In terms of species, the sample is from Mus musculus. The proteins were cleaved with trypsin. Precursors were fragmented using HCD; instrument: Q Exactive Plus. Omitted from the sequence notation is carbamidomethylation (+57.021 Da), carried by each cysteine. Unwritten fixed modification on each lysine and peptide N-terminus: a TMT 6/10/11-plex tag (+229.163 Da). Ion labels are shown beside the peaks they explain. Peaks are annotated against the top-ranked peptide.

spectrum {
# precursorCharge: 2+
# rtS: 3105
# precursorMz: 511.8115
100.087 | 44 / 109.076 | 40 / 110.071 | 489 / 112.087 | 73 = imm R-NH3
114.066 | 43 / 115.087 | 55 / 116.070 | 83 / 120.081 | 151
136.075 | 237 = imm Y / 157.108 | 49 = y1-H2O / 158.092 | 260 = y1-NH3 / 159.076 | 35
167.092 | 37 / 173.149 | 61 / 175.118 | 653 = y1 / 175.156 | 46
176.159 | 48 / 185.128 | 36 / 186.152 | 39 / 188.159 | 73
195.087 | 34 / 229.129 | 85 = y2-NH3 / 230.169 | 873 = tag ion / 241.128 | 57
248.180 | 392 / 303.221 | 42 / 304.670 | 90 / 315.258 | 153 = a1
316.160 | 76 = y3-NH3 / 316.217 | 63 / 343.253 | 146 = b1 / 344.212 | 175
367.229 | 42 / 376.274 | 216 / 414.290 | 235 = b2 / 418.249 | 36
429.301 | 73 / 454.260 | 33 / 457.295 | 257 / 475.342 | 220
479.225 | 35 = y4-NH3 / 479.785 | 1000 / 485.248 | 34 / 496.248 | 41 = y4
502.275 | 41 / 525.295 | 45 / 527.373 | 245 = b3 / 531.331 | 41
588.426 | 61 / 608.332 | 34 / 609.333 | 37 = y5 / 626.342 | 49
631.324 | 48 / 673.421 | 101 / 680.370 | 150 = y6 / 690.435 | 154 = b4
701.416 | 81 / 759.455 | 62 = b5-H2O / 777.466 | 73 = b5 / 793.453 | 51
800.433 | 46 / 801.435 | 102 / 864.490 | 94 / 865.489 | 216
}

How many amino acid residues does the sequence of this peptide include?
Peptide length = 7 residues.

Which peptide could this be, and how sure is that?
1. IAIYSAR [very high]

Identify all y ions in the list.
y1, y4, y5 and y6.

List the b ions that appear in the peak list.
b1, b2, b3, b4 and b5.